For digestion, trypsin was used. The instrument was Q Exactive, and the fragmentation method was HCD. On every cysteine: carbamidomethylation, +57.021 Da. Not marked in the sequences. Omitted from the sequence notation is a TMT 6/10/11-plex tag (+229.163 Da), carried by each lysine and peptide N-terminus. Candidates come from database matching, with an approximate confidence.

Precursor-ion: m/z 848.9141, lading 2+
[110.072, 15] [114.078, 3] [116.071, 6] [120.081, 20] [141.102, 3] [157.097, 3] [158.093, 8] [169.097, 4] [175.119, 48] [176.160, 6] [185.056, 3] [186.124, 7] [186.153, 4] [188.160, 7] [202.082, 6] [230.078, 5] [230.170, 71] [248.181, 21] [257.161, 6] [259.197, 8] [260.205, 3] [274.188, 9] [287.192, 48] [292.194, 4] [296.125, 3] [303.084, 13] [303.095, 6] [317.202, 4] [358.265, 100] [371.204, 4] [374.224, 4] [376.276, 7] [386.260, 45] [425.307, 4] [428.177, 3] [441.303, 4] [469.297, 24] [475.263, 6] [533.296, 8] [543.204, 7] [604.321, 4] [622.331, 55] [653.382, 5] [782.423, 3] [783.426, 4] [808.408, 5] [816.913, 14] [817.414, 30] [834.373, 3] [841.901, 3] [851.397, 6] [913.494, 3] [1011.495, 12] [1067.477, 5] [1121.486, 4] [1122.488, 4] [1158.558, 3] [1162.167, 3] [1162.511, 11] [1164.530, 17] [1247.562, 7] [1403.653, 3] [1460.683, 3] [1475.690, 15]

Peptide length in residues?
13 residues in total.

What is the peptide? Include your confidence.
{"GVM(+15.99)PSENDFSNVR": "99%"}

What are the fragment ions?
| m/z | ion |
|---|---|
| 120.081 | immonium F |
| 158.093 | y1-NH3 |
| 175.119 | y1 |
| 202.082 | SN internal |
| 230.078 | ND internal |
| 230.170 | cleaved tag |
| 257.161 | y2-NH3 |
| 259.197 | a1 |
| 274.188 | y2 |
| 287.192 | b1 |
| 358.265 | a2 |
| 371.204 | y3-NH3 |
| 386.260 | b2 |
| 428.177 | PSEN internal |
| 469.297 | b3-CH4SO |
| 475.263 | y4 |
| 533.296 | b3 |
| 543.204 | PSEND internal |
| 604.321 | y5-H2O |
| 622.331 | y5 |
| 653.382 | b5-CH4SO |
| 782.423 | b6-CH4SO |
| 816.913 | p-CH4SO++ |
| 834.373 | y7-NH3 |
| 851.397 | y7 |
| 1011.495 | b8-CH4SO |
| 1067.477 | y9 |
| 1158.558 | b9-CH4SO |
| 1164.530 | y10 |
| 1247.562 | y11-CH4SO |